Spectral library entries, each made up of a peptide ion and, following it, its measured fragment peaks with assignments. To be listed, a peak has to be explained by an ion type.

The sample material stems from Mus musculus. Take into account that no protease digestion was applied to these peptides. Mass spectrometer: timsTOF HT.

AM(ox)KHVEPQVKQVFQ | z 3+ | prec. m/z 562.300
    (294.145 22) y2
    (469.233 16) b8++
    (484.238 14) b4
    (487.279 37) y8++
    (518.772 14) b9++
    (556.630 16) precursor-NH3+++
    (646.847 22) b11++
    (687.869 15) b12-NH3++
    (696.379 16) b12++
    (712.346 68) b6
    (769.911 85) b13++
    (770.411 100) b13++ 13C
    (1036.535 21) b9
Estimated confidence: firm, 99%

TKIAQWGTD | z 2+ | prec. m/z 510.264
    (235.094 15) y2
    (244.108 12) internal-WG
    (343.236 25) b3
    (414.275 29) b4
    (443.208 11) internal-AQWG
    (460.181 88) y4-H2O
    (478.195 97) y4
    (501.261 29) precursor-H2O++
    (524.319 26) b5-H2O
    (525.306 24) b5-NH3
    (542.332 50) b5
    (588.245 48) y5-H2O
    (606.249 47) y5
    (659.284 31) y6-H2O
    (700.416 18) a6
    (710.408 16) b6-H2O
    (711.383 24) b6-NH3
    (728.410 73) b6
    (768.404 17) b7-NH3
    (772.357 26) y7-H2O
    (785.433 100) b7
    (790.375 12) y7
    (886.474 28) b8
    (918.465 20) y8
Estimated confidence: firm, 99%

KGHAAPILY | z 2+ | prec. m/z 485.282
    (281.661 9) b6++
    (338.202 4) b7++
    (394.220 3) b4
    (394.747 9) b8++
    (465.260 20) b5
    (534.319 4) a6
    (562.306 11) b6
    (675.392 100) b7
    (788.477 58) b8
Estimated confidence: good, 95%